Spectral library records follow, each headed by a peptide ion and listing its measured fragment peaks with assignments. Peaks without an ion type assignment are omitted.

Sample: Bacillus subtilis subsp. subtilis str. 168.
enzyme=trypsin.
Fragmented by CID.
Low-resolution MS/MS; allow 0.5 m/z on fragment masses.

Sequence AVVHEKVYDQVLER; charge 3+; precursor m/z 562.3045
505.8|100.0 [y12^3+]
708.7|73.9 [y11^2+]
758.2|70.6 [y12^2+]
472.9|40.1 [y11^3+]
644.5|32.7 [y5]
521.5|29.9 [b9^2+]
417.3|29.3 [y3]
348.1|27.9 [b9^3+]
640.1|23.3 [y10^2+]
516.4|22.2 [y4]
634.9|11.7 [b11^2+]
645.4|10.4 [y5 13C]
922.6|8.5 [y7]
517.4|8.2 [y4 13C]
575.5|7.6 [y9^2+]
407.3|7.5 [b4]
538.9|7.2 [y13^3+]
763.7|6.8 [b7]
536.3|6.5 [b5]
418.3|6.5 [y3 13C]
Probability: 99%

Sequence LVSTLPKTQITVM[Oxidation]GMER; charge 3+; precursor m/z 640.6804
854.7|100.0 [y15^2+]
704.1|48.3 [y12^2+]
811.1|7.2 [y14^2+]
514.3|6.0 [b5]
738.6|6.0 [y6]
839.5|5.8 [y7]
492.3|4.7 [y4]
496.4|4.0 [b5-H2O]
213.2|2.6 [b2]
Probability: 90%
Also possible: LVSTLPKTQITVMGM[Oxidation]ER (confidence 10%)

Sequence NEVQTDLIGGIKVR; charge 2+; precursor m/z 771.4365
629.5|100.0 [y6]
650.1|82.7 [y12^2+]
1071.8|60.2 [y10]
855.7|53.5 [y8]
742.6|46.9 [y7]
1199.9|41.6 [y11]
970.7|40.3 [y9]
1200.9|29.6 [y11 13C]
1072.8|28.4 [y10 13C]
856.7|25.9 [y8 13C]
630.6|24.5 [y6 13C]
714.8|20.5 [y13^2+]
572.5|20.3 [y5 or b5]
600.7|18.1 [y11^2+]
1299.0|14.7 [y12]
343.2|13.7 [b3]
Probability: 99%